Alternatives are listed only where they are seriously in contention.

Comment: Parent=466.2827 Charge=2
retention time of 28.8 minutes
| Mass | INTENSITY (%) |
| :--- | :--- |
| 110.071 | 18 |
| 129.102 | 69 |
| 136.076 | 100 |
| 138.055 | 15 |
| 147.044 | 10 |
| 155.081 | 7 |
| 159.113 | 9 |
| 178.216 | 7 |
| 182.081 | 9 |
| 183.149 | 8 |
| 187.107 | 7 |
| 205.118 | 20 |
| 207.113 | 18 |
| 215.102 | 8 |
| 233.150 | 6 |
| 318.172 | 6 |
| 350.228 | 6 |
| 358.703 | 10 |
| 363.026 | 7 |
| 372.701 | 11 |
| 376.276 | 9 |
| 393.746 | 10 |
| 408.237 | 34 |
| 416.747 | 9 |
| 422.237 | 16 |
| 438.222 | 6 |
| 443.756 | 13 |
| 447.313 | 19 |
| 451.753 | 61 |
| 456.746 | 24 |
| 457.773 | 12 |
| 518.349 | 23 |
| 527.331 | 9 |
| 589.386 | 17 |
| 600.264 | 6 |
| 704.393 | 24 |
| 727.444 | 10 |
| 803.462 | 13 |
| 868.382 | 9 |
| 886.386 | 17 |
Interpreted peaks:
mz,ion
205.12,y2
704.39,y7
803.46,y8
527.33,b5
727.44,b7
187.11,y2-18
457.77,prec-17^2+
First choice: KVNGKSLSV (prob. 90%)
Formula: C40H74N12O13
Precursor error: +1.1 ppm
Intensity explained: 14%
Bonds covered: 4 of 8
Protein match: Phosphatidylinositol 4-phosphate 3-kinase C2 domain-containing subunit alpha (PIK3C2A, O00443)
Precursor neutral mass: 930.551 Da

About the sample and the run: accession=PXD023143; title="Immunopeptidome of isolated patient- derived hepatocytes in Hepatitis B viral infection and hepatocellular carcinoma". Sampled organism(s): Homo sapiens. Sample conditions: extract: HLA-I bound peptides (immunoprecipitation). Enzyme field: none; sample not digested. MS2 spectra: HCD, acquired on Orbitrap Fusion Lumos.